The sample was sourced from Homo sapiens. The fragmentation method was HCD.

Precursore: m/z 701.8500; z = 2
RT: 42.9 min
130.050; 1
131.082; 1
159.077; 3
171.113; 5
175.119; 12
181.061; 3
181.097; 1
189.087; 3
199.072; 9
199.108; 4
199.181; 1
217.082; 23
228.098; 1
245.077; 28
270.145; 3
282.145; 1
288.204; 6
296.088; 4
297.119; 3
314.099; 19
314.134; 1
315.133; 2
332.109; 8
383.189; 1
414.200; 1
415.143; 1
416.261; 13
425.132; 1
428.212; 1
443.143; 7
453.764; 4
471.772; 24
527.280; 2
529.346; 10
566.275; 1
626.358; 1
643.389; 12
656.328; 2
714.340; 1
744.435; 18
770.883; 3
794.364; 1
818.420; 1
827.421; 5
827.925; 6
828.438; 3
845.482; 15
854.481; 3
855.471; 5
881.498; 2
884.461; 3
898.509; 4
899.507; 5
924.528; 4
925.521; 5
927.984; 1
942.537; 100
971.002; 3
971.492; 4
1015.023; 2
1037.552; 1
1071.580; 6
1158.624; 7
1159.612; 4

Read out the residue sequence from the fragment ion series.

The precursor ion at m/z 701.8500 carries charge 2+, so its neutral mass is 1401.685 Da.

y-ion series, C-terminus onward, starting at 19.018 (water plus a proton):
y1 175.119: +156.101 = R
y2 288.204: +113.085 = L/I
y3 416.261: +128.057 = Q
y4 529.346: +113.085 = L/I
y5 643.389: +114.043 = N
y6 744.435: +101.046 = T
y7 845.482: +101.047 = T
y8 942.537: +97.055 = P
y9 1071.580: +129.043 = E
From the final y ion to the whole peptide (MH+): 331.11 = a stretch of undetermined residues

b series, N-terminal residue first, counted from a proton (1.007):
b2 245.077: +244.070 = a gap that could be D + E, or M(+15.99) + P
b3 332.109: +87.032 = S

So far the sequence reads <244.070>SEPTTNLQLR, with masses in place of the unread parts. Leu and Ile weigh the same, so both are written L.

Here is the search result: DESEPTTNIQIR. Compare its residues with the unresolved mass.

DE weighs 244.070, for the gap of 244.070.
Calculated mass 1401.674 Da; observed 1401.685 Da.

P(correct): 90%
Annotated peaks: PT-CO internal at 171.113, y(1) at 175.119, PT-H2O internal at 181.097, PT internal at 199.108, a(2) at 217.082, b(2) at 245.077, y(2) at 288.204, b(3)-H2O at 314.099, SEP internal at 314.134, b(3) at 332.109, PTTN internal at 414.200, y(3) at 416.261, b(4)-H2O at 443.143, y(8)(2+) at 471.772, PTTNI internal at 527.280, y(4) at 529.346, y(5)-NH3 at 626.358, y(5) at 643.389, y(6) at 744.435, y(7) at 845.482, y(8)-H2O at 924.528, y(8) at 942.537, y(9) at 1071.580